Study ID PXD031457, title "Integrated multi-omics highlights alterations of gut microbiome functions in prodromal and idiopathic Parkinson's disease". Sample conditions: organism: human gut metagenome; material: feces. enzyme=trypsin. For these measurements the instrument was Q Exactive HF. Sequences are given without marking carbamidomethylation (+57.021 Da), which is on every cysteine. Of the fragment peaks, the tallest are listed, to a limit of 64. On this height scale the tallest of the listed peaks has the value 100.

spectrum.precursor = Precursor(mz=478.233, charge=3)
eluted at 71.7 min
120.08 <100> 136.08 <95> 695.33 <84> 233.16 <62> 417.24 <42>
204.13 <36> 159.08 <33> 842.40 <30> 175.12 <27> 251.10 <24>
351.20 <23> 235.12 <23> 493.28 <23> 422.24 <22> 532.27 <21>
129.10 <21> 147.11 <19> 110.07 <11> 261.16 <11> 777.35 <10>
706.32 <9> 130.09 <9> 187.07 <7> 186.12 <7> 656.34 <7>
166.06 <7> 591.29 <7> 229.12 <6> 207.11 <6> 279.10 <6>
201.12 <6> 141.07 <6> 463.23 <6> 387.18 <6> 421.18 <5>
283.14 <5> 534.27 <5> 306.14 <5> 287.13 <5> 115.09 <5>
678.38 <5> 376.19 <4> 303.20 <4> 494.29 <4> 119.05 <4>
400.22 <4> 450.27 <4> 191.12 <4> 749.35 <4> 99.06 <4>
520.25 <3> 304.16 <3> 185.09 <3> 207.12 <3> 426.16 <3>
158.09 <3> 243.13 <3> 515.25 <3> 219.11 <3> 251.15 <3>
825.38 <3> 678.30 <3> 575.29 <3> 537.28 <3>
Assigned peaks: 147.11 (y1 +K), 204.13 (y2 +G), 351.20 (y3 +F), 422.24 (y4 +A), 493.28 (y5 +A), 656.34 (y6 +Y), 575.29 (y11 2+), 187.07 (b2 +DA), 421.18 (b4 +PH), 534.27 (b5 +L), 706.32 (b7 +DG), 777.35 (b8 +A), 129.10 (y1-H2O), 130.09 (y1-NH3), 186.12 (y2-H2O), 159.08 (a2), 749.35 (a8), 191.12 (internal-AF-CO), 201.12 (internal-LD-CO), 207.12 (internal-PH-CO), 219.11 (internal-AF), 229.12 (internal-LD), 235.12 (internal-PH), 251.15 (internal-HL), 306.14 (internal-AYA), 463.23 (internal-PHLD), 520.25 (internal-PHLDG), 591.29 (internal-PHLDGA), 110.07 (immonium H), 120.08 (immonium F), 136.08 (immonium Y), 494.29 (y5 M+1)
Potential peptides:
  DAPHLDGAYAAFGK, 98%
Mods: none
Molecular formula: C65H93N17O20
Monoisotopic mass: 1431.6783 Da
Intensity explained: 57%
Bonds covered: 11 of 13
Measured neutral mass: 1431.677 Da
Residues whose order the peaks leave open: D1-A2, D6-G7